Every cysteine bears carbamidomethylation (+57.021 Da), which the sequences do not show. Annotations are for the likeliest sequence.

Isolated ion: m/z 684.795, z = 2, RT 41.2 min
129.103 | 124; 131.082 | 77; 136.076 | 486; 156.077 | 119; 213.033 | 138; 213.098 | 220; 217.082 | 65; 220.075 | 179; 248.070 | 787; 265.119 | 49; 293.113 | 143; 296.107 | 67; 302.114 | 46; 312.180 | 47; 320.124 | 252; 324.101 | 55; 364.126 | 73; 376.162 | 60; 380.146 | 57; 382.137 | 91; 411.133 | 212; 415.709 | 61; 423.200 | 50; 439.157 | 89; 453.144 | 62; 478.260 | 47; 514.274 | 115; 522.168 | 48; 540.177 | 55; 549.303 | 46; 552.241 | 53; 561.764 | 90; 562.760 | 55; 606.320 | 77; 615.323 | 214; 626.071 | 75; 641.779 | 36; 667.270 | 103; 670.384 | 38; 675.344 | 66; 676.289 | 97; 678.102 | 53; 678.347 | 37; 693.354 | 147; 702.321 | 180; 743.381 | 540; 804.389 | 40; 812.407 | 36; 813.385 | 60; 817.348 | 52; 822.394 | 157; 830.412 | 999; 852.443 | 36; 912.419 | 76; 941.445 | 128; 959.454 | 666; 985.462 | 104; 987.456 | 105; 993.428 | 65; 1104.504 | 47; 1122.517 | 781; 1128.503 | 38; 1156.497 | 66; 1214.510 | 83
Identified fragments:
213.098	y2 +HG
376.162	y3 +Y
702.321	y7
817.348	y8 +D
987.456	y10 +GI
562.760	y11^2 +H
382.137	b3 +DEH
439.157	b4 +G
552.241	b5 +I
667.270	b6 +D
993.428	b10
1156.497	b11 +Y
912.419	y9-H2O
364.126	b3-H2O
217.082	a2
1128.503	a11
423.200	internal HGID
136.076	imm(Y)
Rank 1: DEHGIDPTGAYHG (firm)
Modified residues: none
Calculated mass: 1367.5742 Da
Share of listed intensity explained: 21%
Backbone bonds with an ion: 7 of 12
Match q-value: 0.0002
Observed mass: 1367.575 Da
Order not shown by the fragments: D1-E2, P7-A10, H12-G13

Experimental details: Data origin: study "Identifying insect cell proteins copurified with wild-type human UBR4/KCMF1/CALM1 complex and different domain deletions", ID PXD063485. Sample origin: Trichoplusia ni. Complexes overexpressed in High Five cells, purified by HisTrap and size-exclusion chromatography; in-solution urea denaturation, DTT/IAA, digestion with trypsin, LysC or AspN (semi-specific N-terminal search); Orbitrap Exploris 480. Recorded for this sample: strain: High Five cells; material: purified recombinant human UBR4/KCMF1/CALM1 complex with copurified insect proteins; extract: HisTrap affinity and size-exclusion purification. The protein sample was treated with Asp-N for digestion. Fragmentation: HCD; instrument: Orbitrap Exploris 480.